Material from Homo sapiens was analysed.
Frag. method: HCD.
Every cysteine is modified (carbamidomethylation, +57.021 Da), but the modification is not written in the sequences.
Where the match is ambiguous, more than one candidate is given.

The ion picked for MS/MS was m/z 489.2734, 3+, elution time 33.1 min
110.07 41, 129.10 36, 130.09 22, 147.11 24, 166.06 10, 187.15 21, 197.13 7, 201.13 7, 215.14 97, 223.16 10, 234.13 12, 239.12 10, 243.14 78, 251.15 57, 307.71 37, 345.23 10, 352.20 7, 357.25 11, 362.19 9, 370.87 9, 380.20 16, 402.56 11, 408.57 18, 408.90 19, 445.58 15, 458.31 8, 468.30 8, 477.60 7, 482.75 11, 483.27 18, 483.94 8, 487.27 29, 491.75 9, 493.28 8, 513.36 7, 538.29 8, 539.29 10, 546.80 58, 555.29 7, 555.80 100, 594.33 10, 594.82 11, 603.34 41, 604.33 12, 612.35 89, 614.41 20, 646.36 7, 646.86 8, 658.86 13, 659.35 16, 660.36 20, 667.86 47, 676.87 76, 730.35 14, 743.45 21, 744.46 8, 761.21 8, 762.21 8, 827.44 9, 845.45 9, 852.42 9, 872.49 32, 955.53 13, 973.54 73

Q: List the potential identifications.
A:
  LELHTEETRPLK (99%)

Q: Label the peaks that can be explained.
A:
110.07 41 [H immonium], 129.10 36 [y1-H2O], 130.09 22 [y1-NH3], 147.11 24 [y1], 166.06 10 [unknown], 187.15 21 [unknown], 197.13 7 [unknown], 201.13 7 [unknown], 215.14 97 [a2], 223.16 10 [int. LH-CO], 234.13 12 [unknown], 239.12 10 [int. HT], 243.14 78 [b2], 251.15 57 [int. LH], 307.71 37 [y5(2+)], 345.23 10 [unknown], 352.20 7 [int. LHT], 357.25 11 [y3], 362.19 9 [b6(2+)], 370.87 9 [y9(3+)], 380.20 16 [int. ELH], 402.56 11 [unknown], 408.57 18 [y10(3+)], 408.90 19 [y10(3+) M+1], 445.58 15 [unknown], 458.31 8 [unknown], 468.30 8 [int. TRPL], 477.60 7 [unknown], 482.75 11 [unknown], 483.27 18 [p-H2O(3+)], 483.94 8 [unknown], 487.27 29 [y8(2+)], 491.75 9 [unknown], 493.28 8 [b4], 513.36 7 [y4], 538.29 8 [unknown], 539.29 10 [unknown], 546.80 58 [y9-H2O(2+)], 555.29 7 [b9(2+)], 555.80 100 [y9(2+)], 594.33 10 [b5], 594.82 11 [unknown], 603.34 41 [y10-H2O(2+)], 604.33 12 [unknown], 612.35 89 [y10(2+)], 614.41 20 [y5], 646.36 7 [unknown], 646.86 8 [unknown], 658.86 13 [unknown], 659.35 16 [unknown], 660.36 20 [b11(2+)], 667.86 47 [y11-H2O(2+)], 676.87 76 [y11(2+)], 730.35 14 [unknown], 743.45 21 [y6], 744.46 8 [unknown], 761.21 8 [unknown], 762.21 8 [unknown], 827.44 9 [unknown], 845.45 9 [unknown], 852.42 9 [b7], 872.49 32 [y7], 955.53 13 [y8-H2O], 973.54 73 [y8]